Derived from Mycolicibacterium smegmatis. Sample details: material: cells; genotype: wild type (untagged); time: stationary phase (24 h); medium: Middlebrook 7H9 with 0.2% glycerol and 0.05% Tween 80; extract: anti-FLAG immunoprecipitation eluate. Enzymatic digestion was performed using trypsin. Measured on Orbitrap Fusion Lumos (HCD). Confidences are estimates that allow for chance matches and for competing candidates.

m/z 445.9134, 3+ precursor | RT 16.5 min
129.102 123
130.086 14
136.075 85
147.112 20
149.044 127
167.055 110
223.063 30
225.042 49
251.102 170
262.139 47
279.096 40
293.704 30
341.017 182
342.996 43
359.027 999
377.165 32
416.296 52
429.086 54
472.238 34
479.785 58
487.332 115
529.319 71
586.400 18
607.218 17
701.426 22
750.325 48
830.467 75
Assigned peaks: y1 +K 147.112 | y3 +IR 416.296 | y4 +A 487.332 | y5 +V 586.400 | y5^2 293.704 | y6 +D 701.426 | y7 +E 830.467 | y8^2 +K 479.785 | y9^2 +V 529.319 | b2 +DY 279.096 | b6 750.325 | y1-H2O 129.102 | y1-NH3 130.086 | a2 251.102 | internal-VKED 472.238 | Y immonium 136.075
Call: DYVKEDVAIRK
Probability correct: 99%
Mods: none
Molecular formula: C59H98N16O19
Mass error: -0.8 ppm
Bond coverage: 8 of 10
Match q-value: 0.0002
Species: Mycolicibacterium smegmatis
Neutral mass: 1334.718 Da